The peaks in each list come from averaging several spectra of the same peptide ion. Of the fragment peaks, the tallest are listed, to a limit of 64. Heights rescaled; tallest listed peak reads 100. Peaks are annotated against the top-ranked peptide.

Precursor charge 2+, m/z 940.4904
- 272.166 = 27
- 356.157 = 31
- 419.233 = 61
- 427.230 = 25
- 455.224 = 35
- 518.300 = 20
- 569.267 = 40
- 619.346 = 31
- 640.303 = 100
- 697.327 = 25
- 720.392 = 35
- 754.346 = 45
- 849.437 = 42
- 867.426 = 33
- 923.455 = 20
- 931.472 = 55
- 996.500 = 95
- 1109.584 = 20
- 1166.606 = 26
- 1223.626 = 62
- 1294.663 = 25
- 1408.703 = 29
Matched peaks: 272.166 (y2) | 419.233 (y3) | 518.300 (y4) | 619.346 (y5) | 720.392 (y6) | 849.437 (y7) | 996.500 (y8) | 1109.584 (y9) | 1166.606 (y10) | 1223.626 (y11) | 1294.663 (y12) | 1408.703 (y13) | 356.157 (b3-NH3) | 455.224 (b4-NH3) | 569.267 (b5-NH3) | 640.303 (b6-NH3) | 697.327 (b7-NH3) | 754.346 (b8-NH3) | 867.426 (b9-NH3) | 931.472 (prec-H2O++)
Match: QMLVNAGGIFETTVFPR
Probability: 0.99
Modified residues: none | Share of listed intensity explained: 95% | Cleavages seen: 12 of 16 | Residues the ladder does not order: Q1-V4, P16-R17

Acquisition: In terms of species, the sample is from Zea mays. Ions fragmented via CID.